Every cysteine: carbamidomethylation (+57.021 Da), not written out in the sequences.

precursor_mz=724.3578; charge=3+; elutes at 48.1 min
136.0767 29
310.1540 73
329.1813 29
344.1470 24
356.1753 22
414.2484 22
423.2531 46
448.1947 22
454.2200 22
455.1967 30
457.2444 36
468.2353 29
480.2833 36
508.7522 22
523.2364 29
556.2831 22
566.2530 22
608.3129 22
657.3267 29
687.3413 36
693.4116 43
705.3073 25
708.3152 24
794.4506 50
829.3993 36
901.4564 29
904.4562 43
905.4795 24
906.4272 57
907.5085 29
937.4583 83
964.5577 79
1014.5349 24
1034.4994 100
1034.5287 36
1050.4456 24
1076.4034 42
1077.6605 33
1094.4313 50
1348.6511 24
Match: GAYHGCSPYTLGLTNVGIYK (fairly high, 90%)
Modified residues: only the fixed ones
Molecular formula: C98H147N25O29S
Calculated monoisotopic mass: 2170.0517 Da
Precursor error: -0.1 ppm
Matched intensity: 24%
Backbone bonds with an ion: 6 of 19
Protein match: Alanine--glyoxylate aminotransferase 2, mitochondrial (Agxt2, Q3UEG6)
Species: Mus musculus
Measured neutral mass: 2170.052 Da
Stretches of unproven order: G1-T10, T14-V16, I18-K20
Annotated peaks:
136.0767 29 imm. Y
310.1540 73 unassigned
329.1813 29 int LTN
344.1470 24 unassigned
356.1753 22 unassigned
414.2484 22 unassigned
423.2531 46 y3
448.1947 22 unassigned
454.2200 22 unassigned
455.1967 30 unassigned
457.2444 36 unassigned
468.2353 29 unassigned
480.2833 36 y4
508.7522 22 unassigned
523.2364 29 unassigned
556.2831 22 unassigned
566.2530 22 unassigned
608.3129 22 unassigned
657.3267 29 unassigned
687.3413 36 unassigned
693.4116 43 unassigned
705.3073 25 unassigned
708.3152 24 unassigned
794.4506 50 y7
829.3993 36 unassigned
901.4564 29 unassigned
904.4562 43 unassigned
905.4795 24 unassigned
906.4272 57 unassigned
907.5085 29 y8
937.4583 83 unassigned
964.5577 79 y9
1014.5349 24 unassigned
1034.4994 100 unassigned
1034.5287 36 unassigned
1050.4456 24 unassigned
1076.4034 42 unassigned
1077.6605 33 unassigned
1094.4313 50 b10
1348.6511 24 unassigned

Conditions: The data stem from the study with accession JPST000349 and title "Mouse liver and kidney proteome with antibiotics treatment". The sample material stems from Mus musculus. For digestion, trypsin was used. Data acquired on TripleTOF 5600.